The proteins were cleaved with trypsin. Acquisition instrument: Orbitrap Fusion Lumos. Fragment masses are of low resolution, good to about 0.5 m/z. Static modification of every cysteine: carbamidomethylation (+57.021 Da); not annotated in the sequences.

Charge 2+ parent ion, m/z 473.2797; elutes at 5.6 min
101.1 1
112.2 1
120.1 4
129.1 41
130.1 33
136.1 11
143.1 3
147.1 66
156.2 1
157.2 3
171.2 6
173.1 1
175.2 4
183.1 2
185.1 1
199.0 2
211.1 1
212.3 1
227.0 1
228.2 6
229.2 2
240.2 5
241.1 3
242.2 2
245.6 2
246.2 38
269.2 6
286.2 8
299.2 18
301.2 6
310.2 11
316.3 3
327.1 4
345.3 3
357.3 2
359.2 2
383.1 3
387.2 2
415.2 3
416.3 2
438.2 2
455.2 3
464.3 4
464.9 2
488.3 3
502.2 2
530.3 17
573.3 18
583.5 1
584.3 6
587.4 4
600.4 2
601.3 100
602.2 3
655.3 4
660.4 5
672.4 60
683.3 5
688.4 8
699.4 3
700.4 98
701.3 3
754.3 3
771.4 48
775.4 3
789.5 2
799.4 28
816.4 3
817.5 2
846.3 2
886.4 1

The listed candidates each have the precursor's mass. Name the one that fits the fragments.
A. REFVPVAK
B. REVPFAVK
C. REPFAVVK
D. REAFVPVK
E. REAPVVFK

C, REPFAVVK.

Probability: 99%
Assignments:
120.1  Imm-F
129.1  a1
147.1  y1
228.2  y2-H2O
246.2  y2
269.2  b2-NH3
286.2  b2
345.3  y3
383.1  b3
464.3  prec-H2O^2
530.3  b4
573.3  a5
584.3  b5-NH3
601.3  b5
602.2  b5 isotope
660.4  y6
683.3  b6-NH3
700.4  b6
701.3  b6 isotope
789.5  y7
799.4  b7